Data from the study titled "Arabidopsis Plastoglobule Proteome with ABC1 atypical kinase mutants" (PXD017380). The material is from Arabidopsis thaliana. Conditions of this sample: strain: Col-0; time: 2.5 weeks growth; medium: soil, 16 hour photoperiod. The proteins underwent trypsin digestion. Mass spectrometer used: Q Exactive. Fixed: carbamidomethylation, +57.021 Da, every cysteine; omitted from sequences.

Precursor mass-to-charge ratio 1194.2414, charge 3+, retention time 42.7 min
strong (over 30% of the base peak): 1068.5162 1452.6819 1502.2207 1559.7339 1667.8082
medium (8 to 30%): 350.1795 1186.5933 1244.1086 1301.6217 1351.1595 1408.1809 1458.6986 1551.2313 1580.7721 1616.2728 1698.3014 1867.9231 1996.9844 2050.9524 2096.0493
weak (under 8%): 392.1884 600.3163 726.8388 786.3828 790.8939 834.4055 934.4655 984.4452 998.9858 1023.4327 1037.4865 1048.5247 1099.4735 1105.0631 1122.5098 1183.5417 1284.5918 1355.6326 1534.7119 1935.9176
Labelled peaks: 600.3163: y4; 786.3828: y6 +GE; 1068.5162: y9 +PNA; 1183.5417: y10 +D; 1284.5918: y11 +T; 1355.6326: y12 +A; 1452.6819: y13 +P; 726.8388: y13^2; 1580.7721: y14 +K; 790.8939: y14^2; 1667.8082: y15 +S; 834.4055: y15^2; 1867.9231: y17 +SI; 934.4655: y17^2; 1996.9844: y18 +E; 998.9858: y18^2; 2096.0493: y19 +V; 1048.5247: y19^2; 1105.0631: y20^2 +L; 1186.5933: y21^2 +Y; 1244.1086: y22^2 +D; 1301.6217: y23^2 +D; 1351.1595: y24^2 +V; 1408.1809: y25^2 +N; 1458.6986: y26^2 +T; 1502.2207: y27^2 +S; 1559.7339: y28^2 +D; 1616.2728: y29^2 +I; 1551.2313: y28-17^2
Matches:
  SVYIDSTNVDDYLVESISKPATDPNAGEVYYR (very high, 99%)
Molecular formula: C158H238N38O57 | Matched intensity: 89% | Bond coverage: 22 of 31 | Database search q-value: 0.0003 | Precursor neutral mass: 3579.702 Da